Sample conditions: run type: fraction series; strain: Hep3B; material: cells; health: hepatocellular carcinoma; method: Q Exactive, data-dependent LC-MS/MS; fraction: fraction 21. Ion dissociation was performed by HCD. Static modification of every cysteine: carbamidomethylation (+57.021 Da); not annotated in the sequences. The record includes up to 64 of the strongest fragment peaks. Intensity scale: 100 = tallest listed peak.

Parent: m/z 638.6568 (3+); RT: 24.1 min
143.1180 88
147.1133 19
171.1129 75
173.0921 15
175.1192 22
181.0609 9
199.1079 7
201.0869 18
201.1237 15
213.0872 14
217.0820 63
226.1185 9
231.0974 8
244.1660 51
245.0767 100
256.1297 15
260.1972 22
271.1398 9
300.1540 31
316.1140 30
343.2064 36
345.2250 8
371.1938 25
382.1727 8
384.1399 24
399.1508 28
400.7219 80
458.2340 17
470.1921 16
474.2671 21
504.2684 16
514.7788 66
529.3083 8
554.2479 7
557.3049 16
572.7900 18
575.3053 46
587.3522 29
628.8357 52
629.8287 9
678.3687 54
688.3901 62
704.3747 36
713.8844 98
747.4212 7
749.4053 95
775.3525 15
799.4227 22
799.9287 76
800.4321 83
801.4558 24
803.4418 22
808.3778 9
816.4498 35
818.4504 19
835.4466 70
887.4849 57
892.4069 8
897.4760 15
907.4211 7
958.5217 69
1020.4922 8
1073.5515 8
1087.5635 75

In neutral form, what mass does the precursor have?
1912.949 Da. Working: subtract the proton mass 1.00728 from the m/z, then multiply by 3.

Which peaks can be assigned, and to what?
175.1192: y1 +R
529.3083: y5
343.2064: y6^2 +R
800.4321: y7 +D
400.7219: y7^2
458.2340: y8^2 +N[+0.9840]
514.7788: y9^2 +L
628.8357: y11^2 +ID
678.3687: y12^2 +V
713.8844: y13^2 +A
749.4053: y14^2 +A
799.9287: y15^2 +T
835.4466: y16^2 +A
245.0767: b2 +DE
316.1140: b3 +A
399.1508: b4-18
470.1921: b5-18
217.0820: a2
143.1180: int(AV-28)
171.1129: int(AV)
173.0921: int(AT)
201.0869: int(EA)

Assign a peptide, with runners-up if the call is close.
* DEATAAVIDLN[+0.9840]DRPIGSR (high, 99%)

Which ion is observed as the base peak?
Assignment for m/z 245.0767: b2, i.e. the first 2 residues (DE), charge 1+.